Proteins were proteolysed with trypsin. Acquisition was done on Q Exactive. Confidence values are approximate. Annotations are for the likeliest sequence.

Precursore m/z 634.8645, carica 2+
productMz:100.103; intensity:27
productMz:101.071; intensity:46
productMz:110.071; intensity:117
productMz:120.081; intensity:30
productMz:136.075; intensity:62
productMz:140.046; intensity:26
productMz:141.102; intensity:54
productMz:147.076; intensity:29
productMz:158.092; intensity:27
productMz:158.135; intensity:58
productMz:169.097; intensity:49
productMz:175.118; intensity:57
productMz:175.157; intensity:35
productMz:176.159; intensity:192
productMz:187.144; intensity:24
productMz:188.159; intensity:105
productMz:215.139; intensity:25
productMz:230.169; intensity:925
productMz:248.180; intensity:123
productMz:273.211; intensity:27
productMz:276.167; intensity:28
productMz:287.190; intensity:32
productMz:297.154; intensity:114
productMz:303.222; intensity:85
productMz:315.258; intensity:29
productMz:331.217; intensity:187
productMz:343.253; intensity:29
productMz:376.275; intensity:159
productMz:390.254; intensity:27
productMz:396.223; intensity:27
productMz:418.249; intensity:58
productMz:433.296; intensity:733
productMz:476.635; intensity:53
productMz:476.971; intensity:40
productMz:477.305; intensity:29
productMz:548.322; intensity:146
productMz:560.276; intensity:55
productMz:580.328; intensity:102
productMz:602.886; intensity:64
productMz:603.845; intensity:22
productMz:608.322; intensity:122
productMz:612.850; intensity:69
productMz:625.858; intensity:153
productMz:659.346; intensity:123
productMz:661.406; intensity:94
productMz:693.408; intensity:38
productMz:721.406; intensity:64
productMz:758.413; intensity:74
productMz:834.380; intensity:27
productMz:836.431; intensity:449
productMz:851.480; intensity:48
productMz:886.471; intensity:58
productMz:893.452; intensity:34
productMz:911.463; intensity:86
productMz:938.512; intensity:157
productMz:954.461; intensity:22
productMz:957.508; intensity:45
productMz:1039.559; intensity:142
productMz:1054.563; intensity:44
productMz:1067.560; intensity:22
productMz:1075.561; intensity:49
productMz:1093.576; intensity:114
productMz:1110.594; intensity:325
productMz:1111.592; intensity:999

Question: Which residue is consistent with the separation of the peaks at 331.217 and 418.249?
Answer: They sit 87.032 apart, and that matches serine (S) (residue mass 87.032).

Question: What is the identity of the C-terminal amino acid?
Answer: That is lysine (K).

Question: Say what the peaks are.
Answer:
* 376.275 = y(1)
* 433.296 = y(2)
* 548.322 = y(3)
* 661.406 = y(4)
* 851.480 = y(5)
* 938.512 = y(6)
* 331.217 = b(1)
* 418.249 = b(2)
* 608.322 = b(3)
* 721.406 = b(4)
* 836.431 = b(5)
* 893.452 = b(6)
* 303.222 = a(1)
* 390.254 = a(2)
* 580.328 = a(3)
* 693.408 = a(4)
* 625.858 = precursor-18^2+
* 230.169 = tag ion

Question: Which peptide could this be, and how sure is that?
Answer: [TMT6plex]-TSW[Trp->Kynurenin]LDGK[TMT6plex]
Assignment confidence: 90%
Next best: n/a

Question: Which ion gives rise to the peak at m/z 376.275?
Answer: m/z 376.275 is assigned as y(1), that is, the last residue (K), charge 1+.

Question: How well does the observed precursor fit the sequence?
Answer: The expected m/z is 634.8662, making the error -2.6 ppm.